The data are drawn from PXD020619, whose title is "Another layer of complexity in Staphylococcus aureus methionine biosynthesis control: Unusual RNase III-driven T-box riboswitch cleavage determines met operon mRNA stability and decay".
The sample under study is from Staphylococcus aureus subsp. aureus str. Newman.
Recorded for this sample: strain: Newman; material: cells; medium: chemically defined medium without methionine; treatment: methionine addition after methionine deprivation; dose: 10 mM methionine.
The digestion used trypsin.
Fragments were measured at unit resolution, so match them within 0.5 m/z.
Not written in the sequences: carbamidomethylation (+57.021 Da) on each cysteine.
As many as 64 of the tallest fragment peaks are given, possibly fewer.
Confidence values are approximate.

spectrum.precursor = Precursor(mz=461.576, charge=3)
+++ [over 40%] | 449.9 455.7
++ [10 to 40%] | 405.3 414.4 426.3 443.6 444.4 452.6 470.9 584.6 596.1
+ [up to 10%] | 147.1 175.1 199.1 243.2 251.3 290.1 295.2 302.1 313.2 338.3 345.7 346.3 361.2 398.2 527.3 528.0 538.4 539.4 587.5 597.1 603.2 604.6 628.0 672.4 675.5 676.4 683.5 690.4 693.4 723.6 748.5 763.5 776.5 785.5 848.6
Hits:
- QSNLIHSNKADR (secure)
Calculated mass: 1381.7062 Da; Backbone bonds with an ion: 10 of 11; Protein: Small ribosomal subunit protein bS20 (rpsT, A6QHC8); Position in protein: 62-73; Organism: Staphylococcus aureus; Termini: one end was not made by the enzyme
Ion assignments:
175.1 y1
290.1 y2
313.2 b3-NH3
338.3 b6-H2O++
345.7 y6++
361.2 y3
405.3 y7-H2O++
414.4 y7++
426.3 b4-NH3
455.7 precursor-H2O+++
470.9 y8++
527.3 y9++
584.6 y10++
596.1 b11-H2O++
603.2 y5
628.0 y11++
672.4 y6-H2O
675.5 b6-H2O
690.4 y6
693.4 b6